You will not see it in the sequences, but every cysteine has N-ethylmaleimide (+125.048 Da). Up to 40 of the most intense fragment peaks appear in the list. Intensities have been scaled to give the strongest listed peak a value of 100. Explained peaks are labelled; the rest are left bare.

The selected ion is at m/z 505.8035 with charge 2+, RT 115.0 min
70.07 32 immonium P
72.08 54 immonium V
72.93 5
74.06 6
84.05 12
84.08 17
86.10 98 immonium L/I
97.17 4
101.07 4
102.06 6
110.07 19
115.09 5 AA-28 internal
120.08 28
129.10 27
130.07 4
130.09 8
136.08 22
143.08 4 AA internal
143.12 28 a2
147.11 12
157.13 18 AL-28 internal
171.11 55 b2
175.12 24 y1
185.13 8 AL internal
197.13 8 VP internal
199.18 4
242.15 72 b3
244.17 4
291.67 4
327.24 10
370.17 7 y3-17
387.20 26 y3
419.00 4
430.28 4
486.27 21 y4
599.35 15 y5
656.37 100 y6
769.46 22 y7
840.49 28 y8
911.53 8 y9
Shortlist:
1) VAALGLVPDR (prob. 99%)
Calculated mass: 1009.5920 Da
Precursor error: +0.4 ppm
Share of listed intensity explained: 76%
Bonds covered: 8 of 9
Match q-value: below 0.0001
Protein's organism: Drosophila melanogaster
Precursor neutral mass: 1009.592 Da
Order taken from the database: P8-D9

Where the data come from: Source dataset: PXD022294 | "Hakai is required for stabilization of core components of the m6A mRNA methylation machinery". The biological source of the sample is Drosophila melanogaster. Sample conditions: strain: S2R+; material: cells; genotype: control knockdown (lacZ dsRNA). Protein digestion was performed with trypsin. Instrument = Q Exactive Plus; fragmentation = HCD.